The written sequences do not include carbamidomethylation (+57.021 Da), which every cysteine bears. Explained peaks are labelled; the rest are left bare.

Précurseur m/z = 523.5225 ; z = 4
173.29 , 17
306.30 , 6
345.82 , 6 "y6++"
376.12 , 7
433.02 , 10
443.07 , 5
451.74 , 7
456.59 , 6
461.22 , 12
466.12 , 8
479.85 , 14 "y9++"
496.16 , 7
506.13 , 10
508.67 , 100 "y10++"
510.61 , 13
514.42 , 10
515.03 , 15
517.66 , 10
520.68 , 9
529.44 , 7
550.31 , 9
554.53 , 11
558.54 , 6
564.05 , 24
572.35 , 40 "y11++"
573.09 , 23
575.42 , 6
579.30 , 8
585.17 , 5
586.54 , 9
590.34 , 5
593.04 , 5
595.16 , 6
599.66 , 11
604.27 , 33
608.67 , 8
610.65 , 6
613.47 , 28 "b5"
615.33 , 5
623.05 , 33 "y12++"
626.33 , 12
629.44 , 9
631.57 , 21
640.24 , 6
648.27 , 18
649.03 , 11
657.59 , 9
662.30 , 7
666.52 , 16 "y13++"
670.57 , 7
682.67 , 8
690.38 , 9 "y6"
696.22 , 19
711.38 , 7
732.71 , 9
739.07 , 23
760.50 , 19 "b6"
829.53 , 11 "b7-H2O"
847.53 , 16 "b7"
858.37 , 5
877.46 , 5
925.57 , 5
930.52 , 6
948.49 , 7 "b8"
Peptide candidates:
* TIRLEFSTQGGPNRSSNAR (0.90)
Elemental formula: C86H143N31O30
Monoisotopic mass: 2090.0617 Da
Explained intensity: 36%
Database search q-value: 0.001
Order not fixed by the main ion series: T1-E5, G11-N13, R14-R19

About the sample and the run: Source organism: Pogona vitticeps. Enzyme: trypsin. The instrument in this experiment was Orbitrap Fusion Lumos. Fragment tolerance: 0.5 m/z.